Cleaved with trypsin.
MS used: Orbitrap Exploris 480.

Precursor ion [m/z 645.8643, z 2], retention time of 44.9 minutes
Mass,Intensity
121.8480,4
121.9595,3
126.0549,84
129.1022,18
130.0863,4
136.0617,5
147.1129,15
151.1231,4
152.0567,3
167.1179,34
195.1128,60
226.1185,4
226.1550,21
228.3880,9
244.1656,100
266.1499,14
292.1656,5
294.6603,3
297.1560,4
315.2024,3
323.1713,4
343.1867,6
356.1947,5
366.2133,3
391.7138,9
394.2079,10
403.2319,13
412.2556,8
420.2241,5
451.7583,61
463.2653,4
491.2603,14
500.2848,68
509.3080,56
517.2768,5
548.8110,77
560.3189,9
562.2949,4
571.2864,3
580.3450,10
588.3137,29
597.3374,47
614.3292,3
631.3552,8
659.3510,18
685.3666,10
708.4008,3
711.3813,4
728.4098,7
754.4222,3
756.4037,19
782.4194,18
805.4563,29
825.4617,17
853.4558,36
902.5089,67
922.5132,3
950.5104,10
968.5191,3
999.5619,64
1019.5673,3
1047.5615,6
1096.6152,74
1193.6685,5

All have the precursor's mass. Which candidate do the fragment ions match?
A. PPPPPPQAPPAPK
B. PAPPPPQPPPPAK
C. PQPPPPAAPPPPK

A - PPPPPPQAPPAPK. Matched ions (b and y): 22 for A, 9 for B and 14 for C.

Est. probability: 0.99
Explained peaks:
244.1656 y2
548.8110 y11²⁺
1096.6152 y11
500.2848 y10²⁺
902.5089 y9
999.5619 y10
451.7583 y9²⁺
195.1128 b2
509.3080 y5
597.3374 y12²⁺
167.1179 a2
588.3137 internal PPPPQA
805.4563 y8
226.1550 y2-H2O
129.1022 y1-H2O
782.4194 b8
147.1129 y1
491.2603 internal PPPQA
266.1499 internal APP
403.2319 y8²⁺
394.2079 internal PPQA
580.3450 y6
412.2556 y4
1047.5615 b11
292.1656 b3
1193.6685 y12
517.2768 internal PPPPQ
420.2241 internal PPPQ
323.1713 internal PPQ
130.0863 y1-NH3
562.2949 internal PQAPPA
226.1185 internal PQ
297.1560 internal PQA
711.3813 b7
708.4008 y7
754.4222 a8
614.3292 internal PPPPPQ
315.2024 y3
1019.5673 a11